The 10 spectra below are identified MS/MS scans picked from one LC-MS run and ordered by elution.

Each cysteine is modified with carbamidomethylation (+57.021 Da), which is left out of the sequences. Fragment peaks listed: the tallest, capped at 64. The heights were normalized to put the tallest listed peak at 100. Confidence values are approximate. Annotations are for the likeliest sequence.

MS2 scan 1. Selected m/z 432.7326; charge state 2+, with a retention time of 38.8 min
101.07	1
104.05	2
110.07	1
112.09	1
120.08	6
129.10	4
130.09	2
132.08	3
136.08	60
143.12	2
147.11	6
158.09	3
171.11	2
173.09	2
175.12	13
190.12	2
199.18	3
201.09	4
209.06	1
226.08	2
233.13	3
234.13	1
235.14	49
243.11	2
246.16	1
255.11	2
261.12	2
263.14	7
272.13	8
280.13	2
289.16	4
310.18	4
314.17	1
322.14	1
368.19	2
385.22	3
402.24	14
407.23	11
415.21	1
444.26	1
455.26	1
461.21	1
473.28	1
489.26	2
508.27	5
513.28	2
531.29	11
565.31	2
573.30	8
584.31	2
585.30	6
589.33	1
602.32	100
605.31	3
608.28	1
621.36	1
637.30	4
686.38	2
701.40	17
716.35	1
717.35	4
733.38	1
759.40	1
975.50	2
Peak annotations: 175.12 is y1 +R | 289.16 is y2 +N | 402.24 is y3 +I | 531.29 is y4 +E | 602.32 is y5 +A | 701.40 is y6 +V | 263.14 is b2 +YV | 158.09 is y1-NH3 | 272.13 is y2-NH3 | 385.22 is y3-NH3 | 513.28 is y4-H2O | 584.31 is y5-H2O | 585.30 is y5-NH3 | 235.14 is a2 | 143.12 is internal-VA-CO | 171.11 is internal-VA | 173.09 is internal-AE-CO | 201.09 is internal-AE | 314.17 is internal-AEI | 112.09 is immonium R-NH3 | 136.08 is immonium Y
Ranked matches:
#1 YVAEINR (confident)
Chemical formula: C38H61N11O12

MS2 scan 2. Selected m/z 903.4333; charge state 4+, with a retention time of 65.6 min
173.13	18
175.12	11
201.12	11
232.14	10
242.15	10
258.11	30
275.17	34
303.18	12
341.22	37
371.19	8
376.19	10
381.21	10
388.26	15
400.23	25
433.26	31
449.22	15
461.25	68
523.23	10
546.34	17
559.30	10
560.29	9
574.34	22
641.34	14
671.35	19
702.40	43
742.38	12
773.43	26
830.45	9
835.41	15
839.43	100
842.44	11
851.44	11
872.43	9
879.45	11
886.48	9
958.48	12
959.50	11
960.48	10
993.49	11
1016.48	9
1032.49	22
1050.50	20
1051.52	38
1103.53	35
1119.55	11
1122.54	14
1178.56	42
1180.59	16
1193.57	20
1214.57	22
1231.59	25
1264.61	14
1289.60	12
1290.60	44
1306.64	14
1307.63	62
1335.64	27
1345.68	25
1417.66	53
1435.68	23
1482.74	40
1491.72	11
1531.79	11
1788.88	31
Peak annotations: 175.12 is y1 +R | 400.23 is y4 +GAP | 671.35 is y7 +GVD | 742.38 is y8 +A | 879.45 is y9 +H | 993.49 is y10 +N | 1122.54 is y11 +E | 1193.57 is y12 +A | 1264.61 is y13 +A | 1335.64 is y14 +A | 1491.72 is y16 +GV | 201.12 is b2 +SL | 1214.57 is b13 | 1417.66 is y15-NH3 | 835.41 is y18-H2O++ | 173.13 is a2 | 242.15 is internal-VAA
Ranked matches:
#1 SLTGGGDEEAPVTGNSHVSAGPVGVAAAENHAGVDGAPR (probable)
Chemical formula: C149H236N48O57
Another precursor seems to contribute: ADALQQGASQFEQQAGR, 2+, precursor 902.93. Ions: 232.14 is y2 | 258.11 is b3 | 303.18 is y3 | 371.19 is b4 | 559.30 is y5 | 1050.50 is y9 | 1178.56 is y11

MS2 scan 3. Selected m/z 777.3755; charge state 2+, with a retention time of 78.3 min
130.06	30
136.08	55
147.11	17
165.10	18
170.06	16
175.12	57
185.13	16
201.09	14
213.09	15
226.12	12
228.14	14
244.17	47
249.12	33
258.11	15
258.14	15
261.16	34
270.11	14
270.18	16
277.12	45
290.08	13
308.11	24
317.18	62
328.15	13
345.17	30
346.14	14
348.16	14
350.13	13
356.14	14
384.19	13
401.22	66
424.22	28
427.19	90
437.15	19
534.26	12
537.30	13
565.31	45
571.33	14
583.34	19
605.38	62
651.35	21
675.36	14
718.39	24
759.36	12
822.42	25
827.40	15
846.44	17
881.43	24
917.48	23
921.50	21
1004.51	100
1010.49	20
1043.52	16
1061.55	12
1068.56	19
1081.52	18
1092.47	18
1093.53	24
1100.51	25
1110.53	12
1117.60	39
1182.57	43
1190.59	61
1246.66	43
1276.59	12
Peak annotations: 175.12 is y1 +R | 401.22 is y3 +PE | 571.33 is y5 +AV | 718.39 is y6 +F | 846.44 is y7 +Q | 917.48 is y8 +A | 1004.51 is y9 +S | 1117.60 is y10 +I | 1246.66 is y11 +E | 308.11 is b2 +FC | 437.15 is b3 +E | 384.19 is y3-NH3
Ranked matches:
#1 FCEISAQFAVPER (confident)
Chemical formula: C69H104N18O21S

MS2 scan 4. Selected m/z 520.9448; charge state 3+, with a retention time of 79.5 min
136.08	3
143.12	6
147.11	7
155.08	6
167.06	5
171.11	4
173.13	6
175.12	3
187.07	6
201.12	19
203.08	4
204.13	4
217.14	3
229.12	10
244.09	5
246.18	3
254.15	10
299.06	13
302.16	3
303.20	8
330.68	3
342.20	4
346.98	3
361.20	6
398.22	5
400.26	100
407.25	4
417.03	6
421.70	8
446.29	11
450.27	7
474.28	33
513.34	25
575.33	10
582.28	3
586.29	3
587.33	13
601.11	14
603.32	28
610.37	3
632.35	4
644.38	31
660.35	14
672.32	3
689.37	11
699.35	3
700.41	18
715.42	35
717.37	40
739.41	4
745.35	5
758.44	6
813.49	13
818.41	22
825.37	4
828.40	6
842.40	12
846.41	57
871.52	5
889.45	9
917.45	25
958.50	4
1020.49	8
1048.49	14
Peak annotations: 147.11 is y1 +K | 246.18 is y2 +V | 303.20 is y3 +G | 400.26 is y4 +P | 513.34 is y5 +I | 644.38 is y6 +M | 715.42 is y7 +A | 958.50 is y10 +GGE | 361.20 is b3 +RFG | 474.28 is b4 +L | 603.32 is b5 +E | 302.16 is b5++ | 660.35 is b6 +G | 330.68 is b6++ | 717.37 is b7 +G | 846.41 is b8 +E | 917.45 is b9 +A | 1048.49 is b10 +M | 699.35 is b7-H2O | 828.40 is b8-H2O | 446.29 is a4 | 575.33 is a5 | 632.35 is a6 | 689.37 is a7 | 818.41 is a8 | 889.45 is a9 | 1020.49 is a10 | 143.12 is internal-GL-CO | 155.08 is internal-PG | 171.11 is internal-GL | 187.07 is internal-EG | 203.08 is internal-AM | 244.09 is internal-EGG | 254.15 is internal-PGV
Ranked matches:
#1 RFGLEGGEAMIPGVK (confident)
Chemical formula: C69H113N19O20S
Another precursor seems to contribute: DLILHFVGK, 2+, precursor 521.31. Ions: 204.13 is y2 | 229.12 is b2 | 342.20 is b3 | 450.27 is y4 | 587.33 is y5 | 700.41 is y6 | 739.41 is b6 | 813.49 is y7

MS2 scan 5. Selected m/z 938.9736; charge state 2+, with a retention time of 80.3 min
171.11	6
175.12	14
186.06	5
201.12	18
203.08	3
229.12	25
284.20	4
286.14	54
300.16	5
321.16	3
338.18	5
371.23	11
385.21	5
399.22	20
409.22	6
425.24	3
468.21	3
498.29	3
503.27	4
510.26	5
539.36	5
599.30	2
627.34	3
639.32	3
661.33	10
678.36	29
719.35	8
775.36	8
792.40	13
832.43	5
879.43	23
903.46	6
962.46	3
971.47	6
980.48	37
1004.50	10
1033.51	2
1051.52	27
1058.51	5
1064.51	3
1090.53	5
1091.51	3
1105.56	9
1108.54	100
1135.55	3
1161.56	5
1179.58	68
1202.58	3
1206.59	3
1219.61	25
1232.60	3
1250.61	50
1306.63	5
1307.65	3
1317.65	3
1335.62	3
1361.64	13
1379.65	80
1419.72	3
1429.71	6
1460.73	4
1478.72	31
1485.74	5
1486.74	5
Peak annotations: 175.12 is y1 +R | 338.18 is y2 +Y | 409.22 is y3 +A | 510.26 is y4 +T | 678.36 is y6 +PA | 792.40 is y7 +N | 879.43 is y8 +S | 980.48 is y9 +T | 1051.52 is y10 +A | 1108.54 is y11 +G | 1179.58 is y12 +A | 1250.61 is y13 +A | 1379.65 is y14 +E | 1478.72 is y15 +V | 229.12 is b2 +DI | 286.14 is b3 +G | 399.22 is b4 +L | 498.29 is b5 +V | 627.34 is b6 +E | 321.16 is y2-NH3 | 661.33 is y6-NH3 | 962.46 is y9-H2O | 1033.51 is y10-H2O | 1090.53 is y11-H2O | 1091.51 is y11-NH3 | 1161.56 is y12-H2O | 1232.60 is y13-H2O | 1361.64 is y14-H2O | 201.12 is a2 | 371.23 is a4 | 171.11 is internal-IG | 284.20 is internal-IGL | 300.16 is internal-VEA
Ranked matches:
#1 DIGLVEAAGATSNPATAYR (confident)
Chemical formula: C80H129N23O29

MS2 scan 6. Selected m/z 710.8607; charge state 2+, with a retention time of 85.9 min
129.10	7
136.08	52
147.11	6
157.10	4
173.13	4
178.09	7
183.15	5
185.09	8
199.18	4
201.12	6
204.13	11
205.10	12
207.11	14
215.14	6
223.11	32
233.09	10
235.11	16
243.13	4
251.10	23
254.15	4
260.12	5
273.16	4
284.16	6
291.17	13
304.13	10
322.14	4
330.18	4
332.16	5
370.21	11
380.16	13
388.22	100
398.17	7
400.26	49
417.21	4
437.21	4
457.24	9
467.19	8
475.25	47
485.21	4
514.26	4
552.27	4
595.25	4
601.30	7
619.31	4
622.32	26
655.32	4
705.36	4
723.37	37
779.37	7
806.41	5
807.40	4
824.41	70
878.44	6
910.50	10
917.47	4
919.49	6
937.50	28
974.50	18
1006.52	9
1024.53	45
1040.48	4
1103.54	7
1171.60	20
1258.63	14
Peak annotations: 147.11 is y1 +K | 400.26 is y4 +PGV | 917.47 is y9 | 974.50 is y10 +G | 1103.54 is y11 +E | 552.27 is y11++ | 205.10 is b2 +FG | 129.10 is y1-H2O | 910.50 is y10-CH4SO
Ranked matches:
#1 FGLEGGEAM[Oxidation]IPGVK (probable)
Chemical formula: C63H101N15O20S

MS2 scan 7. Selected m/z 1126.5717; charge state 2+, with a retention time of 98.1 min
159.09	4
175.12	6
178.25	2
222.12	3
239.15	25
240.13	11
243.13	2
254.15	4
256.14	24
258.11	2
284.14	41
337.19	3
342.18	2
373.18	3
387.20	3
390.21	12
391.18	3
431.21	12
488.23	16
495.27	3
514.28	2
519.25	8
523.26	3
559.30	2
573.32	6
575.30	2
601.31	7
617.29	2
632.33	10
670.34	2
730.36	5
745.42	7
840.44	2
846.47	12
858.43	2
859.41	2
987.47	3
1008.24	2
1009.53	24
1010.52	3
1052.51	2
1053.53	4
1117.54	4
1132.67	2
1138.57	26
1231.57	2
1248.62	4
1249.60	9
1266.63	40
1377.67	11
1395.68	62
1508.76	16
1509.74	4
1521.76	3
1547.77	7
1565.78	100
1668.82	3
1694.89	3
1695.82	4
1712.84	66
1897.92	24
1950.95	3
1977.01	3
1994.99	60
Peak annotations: 175.12 is y1 +R | 390.21 is y3 +TN | 519.25 is y4 +E | 632.33 is y5 +L | 745.42 is y6 +L | 846.47 is y7 +T | 1009.53 is y8 +Y | 1138.57 is y9 +E | 1266.63 is y10 +Q | 1395.68 is y11 +E | 1508.76 is y12 +I | 1565.78 is y13 +G | 1712.84 is y14 +F | 373.18 is y3-NH3 | 1248.62 is y10-H2O | 1249.60 is y10-NH3 | 1377.67 is y11-H2O | 1547.77 is y13-H2O | 1695.82 is y14-NH3 | 1053.53 is y17-H2O++ | 239.15 is b2-H2O | 240.13 is b2-NH3 | 337.19 is b3-NH3 | 523.26 is b4-NH3 | 840.44 is b7-NH3 | 243.13 is internal-IE | 256.14 is internal-PW-CO | 258.11 is internal-EQ | 284.14 is internal-PW | 391.18 is internal-WFG | 431.21 is internal-PWF | 488.23 is internal-PWFG | 601.31 is internal-PWFGI | 730.36 is internal-PWFGIE | 159.09 is immonium W
Ranked matches:
#1 QKPWFGIEQEYTLLETNR (confident)
Chemical formula: C103H154N26O31

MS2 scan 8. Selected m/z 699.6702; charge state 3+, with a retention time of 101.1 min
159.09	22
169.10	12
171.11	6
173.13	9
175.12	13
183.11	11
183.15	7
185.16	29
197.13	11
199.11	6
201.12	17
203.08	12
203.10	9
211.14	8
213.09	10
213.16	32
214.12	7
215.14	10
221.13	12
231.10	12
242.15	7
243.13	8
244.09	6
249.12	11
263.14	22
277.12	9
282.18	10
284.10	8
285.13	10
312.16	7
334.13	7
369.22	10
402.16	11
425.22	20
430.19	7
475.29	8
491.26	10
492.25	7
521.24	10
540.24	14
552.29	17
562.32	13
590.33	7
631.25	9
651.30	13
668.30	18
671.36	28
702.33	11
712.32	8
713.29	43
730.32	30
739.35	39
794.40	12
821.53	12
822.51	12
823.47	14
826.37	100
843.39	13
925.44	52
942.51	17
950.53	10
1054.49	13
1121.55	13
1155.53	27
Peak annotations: 425.22 is y3 +FMK | 540.24 is y4 +D | 668.30 is y5 +Q | 739.35 is y6 +A | 826.37 is y7 +S | 925.44 is y8 +V | 1054.49 is y9 +E | 1155.53 is y10 +T | 631.25 is b5 | 730.32 is b6 +V | 843.39 is b7 +L | 284.10 is b2-NH3 | 712.32 is b6-H2O | 713.29 is b6-NH3 | 173.13 is internal-VT-CO | 183.11 is internal-VT-H2O | 185.16 is internal-VL-CO | 201.12 is internal-VT | 203.10 is internal-TE-CO | 213.09 is internal-TE-H2O | 213.16 is internal-VL | 231.10 is internal-TE | 244.09 is internal-QD | 402.16 is internal-SAQD | 430.19 is internal-TDNV | 159.09 is immonium W
Ranked matches:
#1 WNTDNVLVTEVSAQDFMK (confident)
Chemical formula: C92H141N23O31S

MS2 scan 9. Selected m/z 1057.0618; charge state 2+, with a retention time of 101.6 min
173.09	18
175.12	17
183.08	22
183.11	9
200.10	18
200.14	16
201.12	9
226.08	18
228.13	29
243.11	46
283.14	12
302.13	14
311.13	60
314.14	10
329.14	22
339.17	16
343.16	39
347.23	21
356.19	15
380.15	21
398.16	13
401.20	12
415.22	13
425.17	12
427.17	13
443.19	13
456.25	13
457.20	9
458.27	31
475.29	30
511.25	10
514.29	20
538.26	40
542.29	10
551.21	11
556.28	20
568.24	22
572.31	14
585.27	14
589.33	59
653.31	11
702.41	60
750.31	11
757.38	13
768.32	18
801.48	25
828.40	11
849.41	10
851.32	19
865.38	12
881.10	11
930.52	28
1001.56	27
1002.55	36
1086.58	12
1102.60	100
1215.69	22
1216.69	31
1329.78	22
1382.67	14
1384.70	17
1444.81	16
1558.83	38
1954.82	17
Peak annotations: 347.23 is y3 +SIK | 475.29 is y4 +Q | 589.33 is y5 +N | 702.41 is y6 +L | 801.48 is y7 +V | 930.52 is y8 +E | 1001.56 is y9 +A | 1102.60 is y10 +T | 1215.69 is y11 +L | 329.14 is b3 +EAQ | 443.19 is b4 +N | 183.08 is b2-H2O | 311.13 is b3-H2O | 538.26 is b5-H2O | 173.09 is a2 | 183.11 is internal-SI-H2O | 200.10 is internal-AQ | 200.14 is internal-NL-CO | 201.12 is internal-SI | 228.13 is internal-NL | 243.11 is internal-QN | 302.13 is internal-TAE | 314.14 is internal-AQN | 343.16 is internal-LND | 356.19 is internal-QNL | 401.20 is internal-TAEV | 415.22 is internal-LTAE | 456.25 is internal-LNDL | 457.20 is internal-NLND | 1216.69 is y11 M+1
Ranked matches:
#1 EAQNLNDLLTAEVLNQSIK (confident)
Chemical formula: C90H153N25O33

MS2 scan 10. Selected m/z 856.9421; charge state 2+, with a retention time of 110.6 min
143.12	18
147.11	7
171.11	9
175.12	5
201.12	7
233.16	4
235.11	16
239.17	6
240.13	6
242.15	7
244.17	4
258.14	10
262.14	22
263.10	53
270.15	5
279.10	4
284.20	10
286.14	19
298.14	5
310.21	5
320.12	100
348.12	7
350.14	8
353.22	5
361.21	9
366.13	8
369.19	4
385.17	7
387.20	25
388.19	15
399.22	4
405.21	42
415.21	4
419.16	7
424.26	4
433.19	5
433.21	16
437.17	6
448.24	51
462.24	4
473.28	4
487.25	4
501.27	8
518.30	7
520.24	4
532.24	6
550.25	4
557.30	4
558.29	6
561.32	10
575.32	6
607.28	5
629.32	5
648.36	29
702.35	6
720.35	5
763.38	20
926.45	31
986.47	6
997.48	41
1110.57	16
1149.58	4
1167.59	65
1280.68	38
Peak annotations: 147.11 is y1 +K | 262.14 is y2 +D | 361.21 is y3 +V | 448.24 is y4 +S | 561.32 is y5 +I | 648.36 is y6 +S | 763.38 is y7 +D | 926.45 is y8 +Y | 997.48 is y9 +A | 1110.57 is y10 +L | 1167.59 is y11 +G | 1280.68 is y12 +L | 263.10 is b2 +FD | 320.12 is b3 +G | 433.21 is b4 +I | 1149.58 is y11-H2O | 235.11 is a2 | 405.21 is a4 | 143.12 is internal-GI-CO | 171.11 is internal-GI | 201.12 is internal-SI | 242.15 is internal-GLA | 279.10 is internal-YD | 284.20 is internal-GIL | 286.14 is internal-DGI | 348.12 is internal-YDS-H2O | 350.14 is internal-AYD | 366.13 is internal-YDS | 399.22 is internal-DGIL | 437.17 is internal-AYDS
Ranked matches:
#1 FDGILGLAYDSISVDK (confident)
Chemical formula: C78H121N17O26

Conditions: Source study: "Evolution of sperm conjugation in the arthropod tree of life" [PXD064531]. Digest: trypsin. Measurements were performed with Orbitrap Fusion Lumos as the instrument.